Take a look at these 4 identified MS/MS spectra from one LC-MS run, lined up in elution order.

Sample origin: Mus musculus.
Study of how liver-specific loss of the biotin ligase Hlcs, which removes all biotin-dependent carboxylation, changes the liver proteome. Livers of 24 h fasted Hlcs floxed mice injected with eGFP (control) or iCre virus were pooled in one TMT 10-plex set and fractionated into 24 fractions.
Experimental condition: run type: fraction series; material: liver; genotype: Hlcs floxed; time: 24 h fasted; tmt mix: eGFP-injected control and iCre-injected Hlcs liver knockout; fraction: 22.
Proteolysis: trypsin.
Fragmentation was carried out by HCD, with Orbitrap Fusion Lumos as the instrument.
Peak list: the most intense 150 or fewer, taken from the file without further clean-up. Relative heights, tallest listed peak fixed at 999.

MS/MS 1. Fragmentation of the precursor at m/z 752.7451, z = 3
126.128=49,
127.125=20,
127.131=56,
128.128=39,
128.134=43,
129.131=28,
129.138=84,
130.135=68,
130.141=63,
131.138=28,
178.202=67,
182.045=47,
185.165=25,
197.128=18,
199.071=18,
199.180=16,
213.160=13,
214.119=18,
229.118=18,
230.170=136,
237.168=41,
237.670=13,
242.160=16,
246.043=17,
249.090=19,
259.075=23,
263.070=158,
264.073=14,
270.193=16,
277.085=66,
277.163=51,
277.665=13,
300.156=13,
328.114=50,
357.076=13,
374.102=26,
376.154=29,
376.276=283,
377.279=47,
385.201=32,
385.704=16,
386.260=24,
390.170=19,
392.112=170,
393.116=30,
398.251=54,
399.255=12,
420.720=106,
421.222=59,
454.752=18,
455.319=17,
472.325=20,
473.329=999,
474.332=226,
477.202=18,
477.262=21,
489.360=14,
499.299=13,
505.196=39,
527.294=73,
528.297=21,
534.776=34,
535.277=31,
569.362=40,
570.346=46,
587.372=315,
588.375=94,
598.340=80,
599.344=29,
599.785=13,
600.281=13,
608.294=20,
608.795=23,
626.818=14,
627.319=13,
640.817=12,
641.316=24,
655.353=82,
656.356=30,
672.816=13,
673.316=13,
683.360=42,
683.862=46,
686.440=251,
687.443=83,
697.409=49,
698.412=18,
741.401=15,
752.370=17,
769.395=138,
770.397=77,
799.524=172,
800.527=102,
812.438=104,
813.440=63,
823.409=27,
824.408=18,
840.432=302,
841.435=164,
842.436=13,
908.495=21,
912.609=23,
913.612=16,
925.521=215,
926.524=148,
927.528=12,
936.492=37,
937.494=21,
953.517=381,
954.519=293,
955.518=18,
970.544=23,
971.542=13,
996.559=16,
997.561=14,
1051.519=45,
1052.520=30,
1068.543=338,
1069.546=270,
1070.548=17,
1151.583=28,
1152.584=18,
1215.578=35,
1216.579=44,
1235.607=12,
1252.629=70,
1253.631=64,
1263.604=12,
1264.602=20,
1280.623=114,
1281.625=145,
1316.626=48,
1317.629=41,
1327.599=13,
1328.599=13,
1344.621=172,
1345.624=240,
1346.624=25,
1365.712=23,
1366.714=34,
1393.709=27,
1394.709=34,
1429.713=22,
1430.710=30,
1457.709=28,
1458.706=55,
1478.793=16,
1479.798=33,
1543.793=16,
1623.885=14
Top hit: RLQEQNAIDM(+15.99)EIIVNPK(+229.16)
How sure: very strong
Elemental formula: C94[13C]4H167N26[15N]O31S | Bond coverage: 15 of 16
Peak assignments:
- y1, 376.276
- y2, 473.329
- y2++, 237.168
- y3, 587.372
- y4, 686.440
- y5, 799.524
- y6, 912.609
- b2, 270.193
- b3, 398.251
- b4, 527.294
- b5, 655.353
- b6, 769.395
- b6++, 385.201
- b7, 840.432
- b7++, 420.720
- b8, 953.517
- b8++, 477.262
- b9, 1068.543
- b9++, 534.776
- b10, 1215.578
- b10++, 608.294
- b11, 1344.621
- b11++, 672.816
- b12, 1457.709
- y2-H2O, 455.319
- y3-H2O, 569.362
- y3-NH3, 570.346
- b7-NH3, 823.409
- b8-NH3, 936.492
- b9-NH3, 1051.519
- b10-CH4SO, 1151.583
- b10-NH3++, 599.785
- b11-CH4SO, 1280.623
- b11-NH3, 1327.599
- b12-CH4SO, 1393.709
- a4, 499.299
- a6, 741.401
- a7, 812.438
- a8, 925.521
- a11, 1316.626
- a12, 1429.713
- int IV-CO, 185.165
- int IV, 213.160
- int VN, 214.119
- int ID, 229.118
- int M(+15.99)E-CO, 249.090
- int M(+15.99)E-H2O, 259.075
- int DM(+15.99), 263.070
- int M(+15.99)E, 277.085
- int AID, 300.156
- int DM(+15.99)E-H2O, 374.102
- int IDM(+15.99), 376.154
- int M(+15.99)EI, 390.170
- int DM(+15.99)E, 392.112
- int IDM(+15.99)E, 505.196
- cleaved tag, 230.170
- tag reporter, 126.128
- tag reporter, 127.125
- tag reporter, 127.131
- tag reporter, 128.128
- tag reporter, 128.134
- tag reporter, 129.131
- tag reporter, 129.138
- tag reporter, 130.135
- tag reporter, 130.141
- tag reporter, 131.138
- y2++ isotope, 237.670
- int DM(+15.99) isotope, 264.073
- y1 isotope, 377.279
- b6++ isotope, 385.704
- int DM(+15.99)E isotope, 393.116
- b3 isotope, 399.255
- b7++ isotope, 421.222
- y2 isotope, 474.332
- b4 isotope, 528.297
- b9++ isotope, 535.277
- y3 isotope, 588.375
- b10-NH3++ isotope, 600.281
- b10++ isotope, 608.795
- b5 isotope, 656.356
- b11++ isotope, 673.316
- y4 isotope, 687.443
- b6 isotope, 770.397
- y5 isotope, 800.527
- a7 isotope, 813.440
- b7-NH3 isotope, 824.408
- b7 isotope, 841.435
- b7 2nd isotope, 842.436
- y6 isotope, 913.612
- a8 isotope, 926.524
- a8 2nd isotope, 927.528
- b8-NH3 isotope, 937.494
- b8 isotope, 954.519
- b8 2nd isotope, 955.518
- b9-NH3 isotope, 1052.520
- b9 isotope, 1069.546
- b9 2nd isotope, 1070.548
- b10-CH4SO isotope, 1152.584
- b10 isotope, 1216.579
- b11-CH4SO isotope, 1281.625
- a11 isotope, 1317.629
- b11-NH3 isotope, 1328.599
- b11 isotope, 1345.624
- b11 2nd isotope, 1346.624
- b12-CH4SO isotope, 1394.709
- a12 isotope, 1430.710

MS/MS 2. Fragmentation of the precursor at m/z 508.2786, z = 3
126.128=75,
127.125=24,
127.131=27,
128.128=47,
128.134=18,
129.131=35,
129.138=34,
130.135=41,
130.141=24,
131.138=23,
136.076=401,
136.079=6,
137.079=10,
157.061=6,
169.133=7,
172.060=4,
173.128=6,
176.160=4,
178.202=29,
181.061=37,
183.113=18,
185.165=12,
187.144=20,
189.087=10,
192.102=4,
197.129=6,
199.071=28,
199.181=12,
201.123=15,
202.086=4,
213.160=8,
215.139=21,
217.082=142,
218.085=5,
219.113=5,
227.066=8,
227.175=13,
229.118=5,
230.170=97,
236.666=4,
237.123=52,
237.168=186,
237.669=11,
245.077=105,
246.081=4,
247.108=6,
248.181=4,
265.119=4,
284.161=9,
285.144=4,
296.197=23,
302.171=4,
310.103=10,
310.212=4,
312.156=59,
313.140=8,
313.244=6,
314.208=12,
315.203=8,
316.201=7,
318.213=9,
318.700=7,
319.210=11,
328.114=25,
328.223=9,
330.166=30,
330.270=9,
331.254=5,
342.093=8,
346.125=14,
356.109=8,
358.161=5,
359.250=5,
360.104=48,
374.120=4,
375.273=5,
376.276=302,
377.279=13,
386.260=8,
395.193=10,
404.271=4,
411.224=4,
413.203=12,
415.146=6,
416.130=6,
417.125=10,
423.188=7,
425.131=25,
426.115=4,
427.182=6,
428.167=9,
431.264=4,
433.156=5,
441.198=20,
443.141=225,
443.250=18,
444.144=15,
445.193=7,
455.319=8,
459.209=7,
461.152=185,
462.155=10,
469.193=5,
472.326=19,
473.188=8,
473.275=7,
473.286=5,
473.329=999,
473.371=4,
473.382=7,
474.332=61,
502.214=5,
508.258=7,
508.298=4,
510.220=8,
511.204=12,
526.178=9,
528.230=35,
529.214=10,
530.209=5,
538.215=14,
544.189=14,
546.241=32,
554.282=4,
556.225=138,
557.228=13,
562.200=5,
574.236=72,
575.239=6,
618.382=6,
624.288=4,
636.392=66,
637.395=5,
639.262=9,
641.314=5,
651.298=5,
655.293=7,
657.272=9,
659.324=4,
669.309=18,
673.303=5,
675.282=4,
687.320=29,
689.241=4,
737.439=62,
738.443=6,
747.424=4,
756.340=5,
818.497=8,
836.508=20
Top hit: DEDTIIVTYPK(+229.16)
How sure: very strong
Elemental formula: C66[13C]4H112N13[15N]O23 | Bond coverage: 9 of 10
Peak assignments:
- y1, 376.276
- y2, 473.329
- y2++, 237.168
- y3, 636.392
- y3++, 318.700
- y4, 737.439
- y5, 836.508
- b2, 245.077
- b3, 360.104
- b4, 461.152
- b5, 574.236
- b6, 687.320
- y1-NH3, 359.250
- y2-H2O, 455.319
- y3-H2O, 618.382
- y5-H2O, 818.497
- b2-H2O, 227.066
- b3-H2O, 342.093
- b4-H2O, 443.141
- b5-H2O, 556.225
- b6-H2O, 669.309
- a2, 217.082
- a4, 433.156
- a5, 546.241
- a6, 659.324
- int VT-CO, 173.128
- int VT-H2O, 183.113
- int IV-CO, 185.165
- int TI-CO, 187.144
- int TI-H2O, 197.129
- int II-CO, 199.181
- int VT, 201.123
- int IV, 213.160
- int TI, 215.139
- int II, 227.175
- int TY-CO, 237.123
- int TY-H2O, 247.108
- int TY, 265.119
- int IVT-H2O, 296.197
- int TII-H2O, 310.212
- int DTI-H2O, 312.156
- int IVT, 314.208
- int EDT-H2O, 328.114
- int TII, 328.223
- int DTI, 330.166
- int EDT, 346.125
- int DTII, 443.250
- int EDTI, 459.209
- imm. Y, 136.076
- cleaved tag, 230.170
- tag reporter, 126.128
- tag reporter, 127.125
- tag reporter, 127.131
- tag reporter, 128.128
- tag reporter, 128.134
- tag reporter, 129.131
- tag reporter, 129.138
- tag reporter, 130.135
- tag reporter, 130.141
- tag reporter, 131.138
- imm. Y isotope, 137.079
- a2 isotope, 218.085
- y2++ isotope, 237.669
- b2 isotope, 246.081
- y1 isotope, 377.279
- b4-H2O isotope, 444.144
- b4 isotope, 462.155
- y2 isotope, 474.332
- b5-H2O isotope, 557.228
- b5 isotope, 575.239
- y3 isotope, 637.395
- y4 isotope, 738.443

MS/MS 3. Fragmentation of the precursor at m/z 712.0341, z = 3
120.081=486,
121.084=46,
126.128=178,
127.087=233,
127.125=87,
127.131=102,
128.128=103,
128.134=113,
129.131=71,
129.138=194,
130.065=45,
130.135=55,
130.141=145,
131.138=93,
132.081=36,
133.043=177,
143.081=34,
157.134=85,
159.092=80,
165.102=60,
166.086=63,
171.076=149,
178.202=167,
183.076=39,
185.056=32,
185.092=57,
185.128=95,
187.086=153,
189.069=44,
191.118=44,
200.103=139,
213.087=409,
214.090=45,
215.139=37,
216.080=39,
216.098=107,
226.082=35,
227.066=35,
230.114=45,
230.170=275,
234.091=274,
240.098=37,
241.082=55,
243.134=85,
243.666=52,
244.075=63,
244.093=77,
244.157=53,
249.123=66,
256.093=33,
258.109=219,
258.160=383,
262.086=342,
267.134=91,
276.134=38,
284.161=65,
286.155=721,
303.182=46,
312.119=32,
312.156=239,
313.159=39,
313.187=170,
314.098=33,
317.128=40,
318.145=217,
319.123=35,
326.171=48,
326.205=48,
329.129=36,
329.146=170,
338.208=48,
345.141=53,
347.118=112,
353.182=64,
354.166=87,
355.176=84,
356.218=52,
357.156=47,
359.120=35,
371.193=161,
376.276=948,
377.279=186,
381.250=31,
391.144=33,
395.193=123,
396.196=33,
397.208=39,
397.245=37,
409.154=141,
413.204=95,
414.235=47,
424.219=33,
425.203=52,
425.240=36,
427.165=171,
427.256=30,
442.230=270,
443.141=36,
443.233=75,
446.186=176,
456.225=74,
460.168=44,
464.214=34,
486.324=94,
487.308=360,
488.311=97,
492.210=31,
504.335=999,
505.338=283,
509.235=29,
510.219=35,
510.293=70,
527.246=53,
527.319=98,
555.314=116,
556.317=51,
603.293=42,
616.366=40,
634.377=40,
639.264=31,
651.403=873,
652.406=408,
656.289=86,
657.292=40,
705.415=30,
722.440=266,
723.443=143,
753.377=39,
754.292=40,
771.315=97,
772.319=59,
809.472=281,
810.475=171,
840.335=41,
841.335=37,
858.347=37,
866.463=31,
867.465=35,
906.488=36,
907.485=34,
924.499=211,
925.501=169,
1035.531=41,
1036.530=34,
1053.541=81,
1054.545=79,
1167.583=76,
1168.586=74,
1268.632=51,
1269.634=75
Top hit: LAQELPDVTNEDSAFQK(+229.16)
How sure: very strong
Elemental formula: C90[13C]4H149N22[15N]O33 | Bond coverage: 13 of 16
Peak assignments:
- y1, 376.276
- y2, 504.335
- y3, 651.403
- y3++, 326.205
- y4, 722.440
- y5, 809.472
- y6, 924.499
- y7, 1053.541
- y8, 1167.583
- y9, 1268.632
- b2, 185.128
- b3, 313.187
- b4, 442.230
- b5, 555.314
- b8, 866.463
- y2-H2O, 486.324
- y2-NH3, 487.308
- y2-NH3++, 244.157
- y3-NH3, 634.377
- y4-NH3, 705.415
- y6-H2O, 906.488
- y7-H2O, 1035.531
- b4-H2O, 424.219
- b4-NH3, 425.203
- a2, 157.134
- a4, 414.235
- a5, 527.319
- int PD-CO, 185.092
- int AQ, 200.103
- int PD, 213.087
- int EL-CO, 215.139
- int TN, 216.098
- int NE-H2O, 226.082
- int QE-CO, 230.114
- int QE-H2O, 240.098
- int EL, 243.134
- int NE, 244.093
- int QE, 258.109
- int FQ, 276.134
- int PDV, 312.156
- int LPD, 326.171
- int AQE, 329.146
- int TNE, 345.141
- int QEL-H2O, 353.182
- int NED, 359.120
- int QEL, 371.193
- int PDVT, 413.204
- int LPDV, 425.240
- int TNED, 460.168
- int PDVTN, 527.246
- int PDVTNE, 656.289
- imm. F, 120.081
- cleaved tag, 230.170
- tag reporter, 126.128
- tag reporter, 127.125
- tag reporter, 127.131
- tag reporter, 128.128
- tag reporter, 128.134
- tag reporter, 129.131
- tag reporter, 129.138
- tag reporter, 130.135
- tag reporter, 130.141
- tag reporter, 131.138
- imm. F isotope, 121.084
- int PD isotope, 214.090
- int PDV isotope, 313.159
- y1 isotope, 377.279
- b4 isotope, 443.233
- y2-NH3 isotope, 488.311
- y2 isotope, 505.338
- b5 isotope, 556.317
- y3 isotope, 652.406
- int PDVTNE isotope, 657.292
- y4 isotope, 723.443
- y5 isotope, 810.475
- y6-H2O isotope, 907.485
- y6 isotope, 925.501
- y7-H2O isotope, 1036.530
- y7 isotope, 1054.545
- y8 isotope, 1168.586
- y9 isotope, 1269.634

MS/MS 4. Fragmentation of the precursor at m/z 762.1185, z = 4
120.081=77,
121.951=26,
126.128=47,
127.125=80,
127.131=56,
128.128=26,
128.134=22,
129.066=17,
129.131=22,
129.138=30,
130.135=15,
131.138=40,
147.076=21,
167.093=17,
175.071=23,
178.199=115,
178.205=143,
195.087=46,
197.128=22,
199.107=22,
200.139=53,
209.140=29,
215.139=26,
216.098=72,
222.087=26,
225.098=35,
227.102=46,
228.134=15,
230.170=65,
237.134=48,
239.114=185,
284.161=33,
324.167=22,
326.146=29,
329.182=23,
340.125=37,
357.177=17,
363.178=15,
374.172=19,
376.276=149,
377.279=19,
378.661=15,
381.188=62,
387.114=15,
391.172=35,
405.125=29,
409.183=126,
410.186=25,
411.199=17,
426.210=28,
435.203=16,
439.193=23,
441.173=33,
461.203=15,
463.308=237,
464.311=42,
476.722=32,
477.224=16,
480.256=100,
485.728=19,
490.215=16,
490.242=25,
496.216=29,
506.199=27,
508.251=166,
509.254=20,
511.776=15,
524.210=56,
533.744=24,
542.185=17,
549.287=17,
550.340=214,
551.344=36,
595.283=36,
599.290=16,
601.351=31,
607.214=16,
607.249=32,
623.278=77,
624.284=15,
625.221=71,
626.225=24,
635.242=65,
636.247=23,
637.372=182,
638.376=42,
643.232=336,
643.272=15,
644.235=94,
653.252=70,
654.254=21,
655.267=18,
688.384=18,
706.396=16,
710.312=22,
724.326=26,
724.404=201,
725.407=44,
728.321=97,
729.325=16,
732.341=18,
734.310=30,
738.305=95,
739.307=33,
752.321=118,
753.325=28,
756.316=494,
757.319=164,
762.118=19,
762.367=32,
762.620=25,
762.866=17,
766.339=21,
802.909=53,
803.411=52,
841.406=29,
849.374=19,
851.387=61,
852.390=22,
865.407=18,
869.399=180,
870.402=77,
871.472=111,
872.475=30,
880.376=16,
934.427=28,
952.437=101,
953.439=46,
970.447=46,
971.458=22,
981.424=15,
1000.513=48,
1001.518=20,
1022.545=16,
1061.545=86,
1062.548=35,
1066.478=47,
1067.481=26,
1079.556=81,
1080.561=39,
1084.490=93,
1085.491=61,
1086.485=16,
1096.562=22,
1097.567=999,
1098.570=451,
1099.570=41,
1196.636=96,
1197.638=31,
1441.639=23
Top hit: THSDSDILTNIEDPSSHVPEFSSSSK(+229.16)
How sure: very strong
Elemental formula: C126[13C]4H202N33[15N]O50 | Bond coverage: 19 of 25
Peak assignments:
- y1, 376.276
- y2, 463.308
- y3, 550.340
- y4, 637.372
- y5, 724.404
- y6, 871.472
- y7, 1000.513
- y8, 1097.567
- y8++, 549.287
- y9, 1196.636
- y13++, 802.909
- b2, 239.114
- b3, 326.146
- b4, 441.173
- b6, 643.232
- b7, 756.316
- b7++, 378.661
- b8, 869.399
- b8++, 435.203
- b9, 970.447
- b9++, 485.728
- b10, 1084.490
- b11++, 599.290
- b13, 1441.639
- y5-H2O, 706.396
- y8-H2O, 1079.556
- b6-H2O, 625.221
- b7-H2O, 738.305
- b8-H2O, 851.387
- b9-H2O, 952.437
- b9-H2O++, 476.722
- b10-H2O, 1066.478
- b10-H2O++, 533.744
- a7, 728.321
- a8, 841.406
- parent++++, 762.118
- int SS-CO, 147.076
- int SS, 175.071
- int VP, 197.128
- int PE-CO, 199.107
- int NI-CO, 200.139
- int HV-CO, 209.140
- int LT, 215.139
- int TN, 216.098
- int HS, 225.098
- int PE, 227.102
- int NI, 228.134
- int HV, 237.134
- int SHV, 324.167
- int LTN, 329.182
- int HSD, 340.125
- int NIE, 357.177
- int PEF, 374.172
- int SDSD, 405.125
- int PSSH, 409.183
- int SSHV, 411.199
- int PEFS, 461.203
- int PSSHV, 508.251
- imm. F, 120.081
- cleaved tag, 230.170
- tag reporter, 126.128
- tag reporter, 127.125
- tag reporter, 127.131
- tag reporter, 128.128
- tag reporter, 128.134
- tag reporter, 129.131
- tag reporter, 129.138
- tag reporter, 130.135
- tag reporter, 131.138
- y1 isotope, 377.279
- int PSSH isotope, 410.186
- y2 isotope, 464.311
- b9-H2O++ isotope, 477.224
- int PSSHV isotope, 509.254
- y3 isotope, 551.344
- b6-H2O isotope, 626.225
- y4 isotope, 638.376
- b6 isotope, 644.235
- y5 isotope, 725.407
- a7 isotope, 729.325
- b7-H2O isotope, 739.307
- b7 isotope, 757.319
- parent++++ isotope, 762.367
- parent++++ 2nd isotope, 762.620
- parent++++ 3rd isotope, 762.866
- y13++ isotope, 803.411
- b8-H2O isotope, 852.390
- b8 isotope, 870.402
- y6 isotope, 872.475
- b9-H2O isotope, 953.439
- b9 isotope, 971.458
- y7 isotope, 1001.518
- b10-H2O isotope, 1067.481
- y8-H2O isotope, 1080.561
- b10 isotope, 1085.491
- b10 2nd isotope, 1086.485
- y8 isotope, 1098.570
- y8 2nd isotope, 1099.570
- y9 isotope, 1197.638